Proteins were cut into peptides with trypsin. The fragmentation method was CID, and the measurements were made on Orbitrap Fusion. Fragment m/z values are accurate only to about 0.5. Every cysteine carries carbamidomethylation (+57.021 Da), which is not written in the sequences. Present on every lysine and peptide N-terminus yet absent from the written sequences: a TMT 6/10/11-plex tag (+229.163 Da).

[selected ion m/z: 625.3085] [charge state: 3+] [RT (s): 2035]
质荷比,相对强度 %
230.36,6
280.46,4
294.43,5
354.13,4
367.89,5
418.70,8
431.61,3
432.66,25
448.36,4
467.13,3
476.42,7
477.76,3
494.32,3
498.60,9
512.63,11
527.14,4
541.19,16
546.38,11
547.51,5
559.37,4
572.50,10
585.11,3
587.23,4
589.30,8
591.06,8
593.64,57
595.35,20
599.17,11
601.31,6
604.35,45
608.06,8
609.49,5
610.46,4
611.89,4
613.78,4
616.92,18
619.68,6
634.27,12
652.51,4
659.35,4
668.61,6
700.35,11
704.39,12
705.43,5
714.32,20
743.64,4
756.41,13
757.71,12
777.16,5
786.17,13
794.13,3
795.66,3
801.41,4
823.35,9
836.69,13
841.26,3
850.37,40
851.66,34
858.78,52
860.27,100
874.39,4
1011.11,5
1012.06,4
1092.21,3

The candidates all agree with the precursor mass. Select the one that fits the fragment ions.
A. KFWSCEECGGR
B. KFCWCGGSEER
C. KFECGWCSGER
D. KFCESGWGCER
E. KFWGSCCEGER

Chosen: C (KFECGWCSGER). b and y ion matches: 6 for A, 8 for B, 16 for C, 9 for D and 7 for E.

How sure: 99%
Interpreted peaks: [(850.37, "b10++"), (432.66, "b3++"), (714.32, "b7++"), (541.19, "b5++"), (786.17, "b9++"), (757.71, "b8++"), (634.27, "b6++"), (512.63, "b4++"), (608.06, "y5+"), (367.89, "b2++"), (559.37, "a1+"), (448.36, "y4+")]